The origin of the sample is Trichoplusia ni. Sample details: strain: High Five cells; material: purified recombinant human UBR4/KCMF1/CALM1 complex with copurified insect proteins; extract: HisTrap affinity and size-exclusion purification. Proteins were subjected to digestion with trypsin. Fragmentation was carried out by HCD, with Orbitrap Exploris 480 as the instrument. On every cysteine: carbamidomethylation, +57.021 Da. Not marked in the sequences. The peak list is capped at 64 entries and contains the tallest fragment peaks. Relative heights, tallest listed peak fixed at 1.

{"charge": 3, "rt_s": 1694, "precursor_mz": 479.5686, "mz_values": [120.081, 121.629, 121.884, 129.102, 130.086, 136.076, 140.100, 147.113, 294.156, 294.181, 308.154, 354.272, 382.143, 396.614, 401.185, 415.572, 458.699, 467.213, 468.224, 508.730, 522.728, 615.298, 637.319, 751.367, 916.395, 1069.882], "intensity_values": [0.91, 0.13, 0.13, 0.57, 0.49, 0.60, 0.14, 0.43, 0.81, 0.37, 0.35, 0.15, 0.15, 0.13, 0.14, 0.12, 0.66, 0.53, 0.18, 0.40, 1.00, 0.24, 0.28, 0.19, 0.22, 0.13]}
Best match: YSRAHADDQVFK
How sure: 0.99
Formula: C63H93N19O20
Bond coverage: 8 of 11
Protein: Zinc finger protein 58-like (LOC113508976, A0A7E5X5H2)
Protein positions: 486-497
Organism: Trichoplusia ni
Residues the ladder does not order: S2-H5
Peak identities: 120.081 is immonium F | 129.102 is y1-H2O | 130.086 is y1-NH3 | 136.076 is immonium Y | 147.113 is y1 | 294.181 is y2 | 308.154 is b5 2+ | 401.185 is b7 2+ | 458.699 is b8 2+ | 522.728 is b9 2+ | 615.298 is b5 | 637.319 is y11 2+ | 751.367 is y6 | 916.395 is b8